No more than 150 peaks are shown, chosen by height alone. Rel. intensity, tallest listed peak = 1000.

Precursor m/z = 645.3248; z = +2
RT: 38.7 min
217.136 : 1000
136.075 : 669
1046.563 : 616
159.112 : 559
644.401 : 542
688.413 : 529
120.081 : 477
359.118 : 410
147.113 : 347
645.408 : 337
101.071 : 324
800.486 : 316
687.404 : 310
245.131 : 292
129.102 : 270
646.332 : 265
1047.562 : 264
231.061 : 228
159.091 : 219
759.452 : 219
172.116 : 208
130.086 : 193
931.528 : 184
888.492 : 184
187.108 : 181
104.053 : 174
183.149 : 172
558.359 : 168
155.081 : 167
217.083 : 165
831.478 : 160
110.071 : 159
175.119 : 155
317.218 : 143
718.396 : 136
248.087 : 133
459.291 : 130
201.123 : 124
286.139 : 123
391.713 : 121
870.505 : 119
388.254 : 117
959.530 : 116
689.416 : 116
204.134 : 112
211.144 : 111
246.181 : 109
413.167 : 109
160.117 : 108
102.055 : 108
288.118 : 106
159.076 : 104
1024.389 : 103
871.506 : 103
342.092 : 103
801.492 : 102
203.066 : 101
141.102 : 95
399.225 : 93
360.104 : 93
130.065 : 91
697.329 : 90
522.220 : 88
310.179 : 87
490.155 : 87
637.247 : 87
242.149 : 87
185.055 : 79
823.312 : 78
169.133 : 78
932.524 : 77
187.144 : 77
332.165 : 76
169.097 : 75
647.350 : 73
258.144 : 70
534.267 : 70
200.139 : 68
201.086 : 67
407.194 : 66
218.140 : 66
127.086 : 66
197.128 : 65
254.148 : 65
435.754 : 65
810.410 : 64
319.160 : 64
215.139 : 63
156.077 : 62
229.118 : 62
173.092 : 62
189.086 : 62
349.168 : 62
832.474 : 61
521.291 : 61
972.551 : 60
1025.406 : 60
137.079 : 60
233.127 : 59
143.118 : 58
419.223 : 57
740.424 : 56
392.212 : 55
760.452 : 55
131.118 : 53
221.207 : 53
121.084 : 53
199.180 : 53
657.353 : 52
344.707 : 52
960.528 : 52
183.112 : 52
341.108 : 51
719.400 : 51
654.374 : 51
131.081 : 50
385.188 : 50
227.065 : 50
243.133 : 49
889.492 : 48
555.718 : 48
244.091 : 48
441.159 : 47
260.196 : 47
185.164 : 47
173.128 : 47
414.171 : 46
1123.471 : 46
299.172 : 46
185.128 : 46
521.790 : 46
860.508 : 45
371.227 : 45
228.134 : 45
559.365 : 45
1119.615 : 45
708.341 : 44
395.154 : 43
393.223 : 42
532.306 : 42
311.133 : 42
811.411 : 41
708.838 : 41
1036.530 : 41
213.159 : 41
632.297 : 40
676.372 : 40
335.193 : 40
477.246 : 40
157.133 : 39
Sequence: DDQMIEVAAGLK
ID confidence: near certain, 99%
PTMs: none; Molecular formula: C54H92N14O20S; Cleavages seen: 10 of 11; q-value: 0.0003; Neutral mass: 1288.635 Da; Stretches of unproven order: none
Peak assignments: 147.113 y1, 260.196 y2, 317.218 y3, 388.254 y4, 459.291 y5, 558.359 y6, 687.404 y7, 800.486 y8, 931.528 y9, 231.061 b2, 359.118 b3, 490.155 b4, 129.102 y1-H2O, 130.086 y1-NH3, 371.227 y4-NH3, 521.291 y10-H2O++, 341.108 b3-H2O, 342.092 b3-NH3, 203.066 a2, 242.149 int(VAA), 299.172 int(VAAG), 101.071 immonium Q, 102.055 immonium E, 104.053 immonium M, 521.790 y10-H2O++ iso1, 559.365 y6 iso1, 801.492 y8 iso1, 932.524 y9 iso1
Probable co-eluting peptide: YPIEHGIVSNWDDMEK (3+), giving 407.194 y3, 522.220 y4, 637.247 y5, 697.329 b6, 810.410 b7, 1123.471 y9

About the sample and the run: Biological source: Arabidopsis thaliana. Sample details: material: anthers; time: flower stage 12-15; genotype: QQS overexpression (35S:QQS-Flag); extract: anti-FLAG immunoprecipitation. The enzyme used for digestion was trypsin. The peptide ions were fragmented by HCD; the mass spectrometer was LTQ.